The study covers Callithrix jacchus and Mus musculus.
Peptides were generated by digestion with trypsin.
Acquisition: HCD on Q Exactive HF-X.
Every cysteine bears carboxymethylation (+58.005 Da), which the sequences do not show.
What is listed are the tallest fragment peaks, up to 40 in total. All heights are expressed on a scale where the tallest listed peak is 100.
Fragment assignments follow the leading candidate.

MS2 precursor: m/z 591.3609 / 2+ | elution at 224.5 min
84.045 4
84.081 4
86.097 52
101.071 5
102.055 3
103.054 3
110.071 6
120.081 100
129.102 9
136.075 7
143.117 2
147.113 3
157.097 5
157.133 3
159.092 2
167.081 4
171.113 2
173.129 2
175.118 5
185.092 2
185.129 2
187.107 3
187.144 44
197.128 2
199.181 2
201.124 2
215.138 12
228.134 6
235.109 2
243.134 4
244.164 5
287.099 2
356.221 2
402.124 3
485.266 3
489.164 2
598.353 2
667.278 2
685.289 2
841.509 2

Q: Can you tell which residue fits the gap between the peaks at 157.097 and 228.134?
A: The separation is 71.037, consistent with alanine (A) at residue mass 71.037.

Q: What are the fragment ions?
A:
ion	m/z
y1 +K	147.113
y2 +P	244.164
y7	841.509
b2 +GV	157.097
b3 +A	228.134
a2	129.102
immonium E-H2O	84.045
immonium K-NH3	84.081
immonium L/I	86.097
immonium E	102.055

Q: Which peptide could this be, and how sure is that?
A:
  GVALLEELLPK | 98%

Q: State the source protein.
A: Mitochondrial fission 1 protein (FIS1, F6UJN3, Callithrix jacchus), residues 54 to 64.

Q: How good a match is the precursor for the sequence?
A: m/z (calc) = 591.3606; error = +0.4 ppm.